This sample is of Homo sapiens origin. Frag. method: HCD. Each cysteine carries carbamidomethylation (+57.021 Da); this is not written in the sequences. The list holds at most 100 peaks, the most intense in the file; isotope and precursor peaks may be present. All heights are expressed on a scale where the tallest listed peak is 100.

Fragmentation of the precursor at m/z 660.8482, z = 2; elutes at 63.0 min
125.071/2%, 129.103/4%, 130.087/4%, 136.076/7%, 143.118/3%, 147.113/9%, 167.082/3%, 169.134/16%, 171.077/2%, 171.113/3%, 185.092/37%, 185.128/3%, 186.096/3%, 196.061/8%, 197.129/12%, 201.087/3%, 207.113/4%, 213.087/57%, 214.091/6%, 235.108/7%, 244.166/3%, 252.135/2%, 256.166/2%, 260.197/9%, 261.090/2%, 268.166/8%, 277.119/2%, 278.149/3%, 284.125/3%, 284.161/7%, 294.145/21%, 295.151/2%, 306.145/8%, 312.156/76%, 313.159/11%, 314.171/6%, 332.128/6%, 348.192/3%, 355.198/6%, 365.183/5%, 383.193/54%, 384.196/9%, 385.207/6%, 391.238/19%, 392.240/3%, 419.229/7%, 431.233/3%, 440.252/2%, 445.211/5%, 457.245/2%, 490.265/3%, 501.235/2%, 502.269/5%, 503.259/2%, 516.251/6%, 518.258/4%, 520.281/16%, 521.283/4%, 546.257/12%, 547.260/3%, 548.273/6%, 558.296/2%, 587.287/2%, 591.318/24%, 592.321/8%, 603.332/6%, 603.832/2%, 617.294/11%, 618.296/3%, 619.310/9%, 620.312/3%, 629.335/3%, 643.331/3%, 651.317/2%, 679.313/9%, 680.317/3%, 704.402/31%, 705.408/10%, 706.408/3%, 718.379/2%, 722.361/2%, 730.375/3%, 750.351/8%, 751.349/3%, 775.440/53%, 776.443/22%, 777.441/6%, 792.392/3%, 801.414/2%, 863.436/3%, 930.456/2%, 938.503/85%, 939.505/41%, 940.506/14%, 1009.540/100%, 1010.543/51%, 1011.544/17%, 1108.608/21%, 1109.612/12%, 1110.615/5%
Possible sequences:
1. DPVAYALAEMLK: 99%
Elemental formula: C60H97N13O18S
Calculated monoisotopic mass: 1319.6795 Da
Precursor error: +1.8 ppm
Source protein: Tropomodulin-1 (TMOD1, P28289)
Residues: 238-249
Taxon: Homo sapiens
Precursor neutral mass: 1319.682 Da
Order not shown by the fragments: none
Labelled peaks:
129.10  y1-H2O
130.09  y1-NH3
136.08  imm(Y)
143.12  internal VA-CO
147.11  y1
169.13  internal PV-CO
171.11  internal VA
185.09  a2
185.13  internal AL
186.10  a2 isotope
197.13  internal PV
201.09  internal AE
207.11  internal AY-CO
213.09  b2
214.09  b2 isotope
235.11  internal AY
256.17  internal ALA
260.20  y2
261.09  internal EM
268.17  internal PVA
284.16  a3
294.15  b3-H2O
295.15  b3-H2O isotope
306.15  internal AYA
312.16  b3
313.16  b3 isotope
314.17  internal LAE
332.13  internal AEM
348.19  internal YAL
355.20  a4
365.18  b4-H2O
383.19  b4
384.20  b4 isotope
385.21  internal ALAE
391.24  y3
392.24  y3 isotope
419.23  internal AYAL
431.23  internal PVAY
445.21  internal LAEM
502.27  y4-H2O
503.26  y4-NH3
518.26  a5
520.28  y4
521.28  y4 isotope
546.26  b5
547.26  b5 isotope
591.32  y5
592.32  y5 isotope
603.33  y11^2
603.83  y11^2 isotope
617.29  b6
618.30  b6 isotope
704.40  y6
705.41  y6 isotope
706.41  y6 2nd isotope
730.38  b7
775.44  y7
776.44  y7 isotope
777.44  y7 2nd isotope
801.41  b8
930.46  b9
938.50  y8
939.51  y8 isotope
940.51  y8 2nd isotope
1009.54  y9
1010.54  y9 isotope
1011.54  y9 2nd isotope
1108.61  y10
1109.61  y10 isotope
1110.62  y10 2nd isotope